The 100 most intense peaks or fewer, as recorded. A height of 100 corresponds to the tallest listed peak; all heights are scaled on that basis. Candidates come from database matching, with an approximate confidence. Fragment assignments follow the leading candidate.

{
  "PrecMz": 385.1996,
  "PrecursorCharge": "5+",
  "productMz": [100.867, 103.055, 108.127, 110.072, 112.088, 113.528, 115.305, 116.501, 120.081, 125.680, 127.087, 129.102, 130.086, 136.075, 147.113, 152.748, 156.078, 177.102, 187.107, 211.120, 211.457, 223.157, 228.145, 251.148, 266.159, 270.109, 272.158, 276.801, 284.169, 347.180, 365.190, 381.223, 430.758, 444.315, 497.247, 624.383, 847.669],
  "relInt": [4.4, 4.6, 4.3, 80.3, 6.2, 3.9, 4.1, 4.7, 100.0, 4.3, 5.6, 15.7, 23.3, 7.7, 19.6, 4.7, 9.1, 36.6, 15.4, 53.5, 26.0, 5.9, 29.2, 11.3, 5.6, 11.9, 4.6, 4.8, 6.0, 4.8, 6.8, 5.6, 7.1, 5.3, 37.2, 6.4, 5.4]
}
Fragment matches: 147.113: y1+, 284.169: y2+, 624.383: y5+, 381.223: y6++, 430.758: y7++, 228.145: b2+, 497.247: b5+, 129.102: y1-H2O+, 130.086: y1-NH3+, 266.159: y2-H2O+, 211.120: b2-NH3+, 365.190: b4-NH3+, 223.157: HL-CO internal, 251.148: HL internal, 270.109: PGD internal, 110.072: immonium H, 112.088: immonium R-NH3, 120.081: immonium F
Peptide candidates:
  ARPGDM(ox)GFDVVHLNLHK (fairly high, 90%)
Mods: oxidation on M6; Chemical formula: C84H132N26O24S; Monoisotopic mass: 1920.9629 Da; Intensity explained: 73%; Bonds covered: 7 of 16; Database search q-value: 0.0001; Protein: Probable glycine dehydrogenase (decarboxylating) subunit 2 (gcvPB, P54377); Protein's organism: Bacillus subtilis; Measured neutral mass: 1920.962 Da; Stretches of unproven order: A1-R2, P3-D5, M6-V10, L13-L15

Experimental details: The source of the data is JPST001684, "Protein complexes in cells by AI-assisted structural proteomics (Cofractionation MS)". The sample derives from Bacillus subtilis subsp. subtilis str. 168. The sample: strain: 168. Digestion: trypsin. These spectra were measured on Q Exactive.